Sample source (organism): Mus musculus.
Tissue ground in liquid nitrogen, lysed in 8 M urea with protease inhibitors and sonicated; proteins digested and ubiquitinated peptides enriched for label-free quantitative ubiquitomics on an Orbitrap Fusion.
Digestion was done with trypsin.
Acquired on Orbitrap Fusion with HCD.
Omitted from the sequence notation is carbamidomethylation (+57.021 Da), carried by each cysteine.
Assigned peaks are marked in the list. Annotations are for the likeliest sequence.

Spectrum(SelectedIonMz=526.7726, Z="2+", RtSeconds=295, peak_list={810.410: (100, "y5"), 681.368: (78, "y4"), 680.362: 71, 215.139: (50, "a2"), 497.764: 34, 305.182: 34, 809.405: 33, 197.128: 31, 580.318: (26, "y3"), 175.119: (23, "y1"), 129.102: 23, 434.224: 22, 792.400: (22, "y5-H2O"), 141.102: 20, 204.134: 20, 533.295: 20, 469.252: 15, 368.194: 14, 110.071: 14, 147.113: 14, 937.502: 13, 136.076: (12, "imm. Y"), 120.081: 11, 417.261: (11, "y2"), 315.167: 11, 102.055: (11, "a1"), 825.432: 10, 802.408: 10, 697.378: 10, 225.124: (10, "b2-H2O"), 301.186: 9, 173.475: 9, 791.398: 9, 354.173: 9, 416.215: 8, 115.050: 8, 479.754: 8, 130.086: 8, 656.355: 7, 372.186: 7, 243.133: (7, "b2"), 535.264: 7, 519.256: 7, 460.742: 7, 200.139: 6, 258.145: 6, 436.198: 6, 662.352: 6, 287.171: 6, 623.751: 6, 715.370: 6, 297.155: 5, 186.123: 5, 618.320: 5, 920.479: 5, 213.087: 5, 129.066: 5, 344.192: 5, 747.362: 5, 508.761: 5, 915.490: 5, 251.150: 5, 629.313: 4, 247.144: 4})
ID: EIETYK[+114.0429]R, near certain
Elemental formula: C45H73N13O16
Theoretical neutral mass: 1051.5298 Da
Mass error: +0.8 ppm
Bonds covered: 5 of 6
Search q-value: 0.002
Taxon: Mus musculus
Precursor neutral mass: 1051.531 Da
Order taken from the database: E1-I2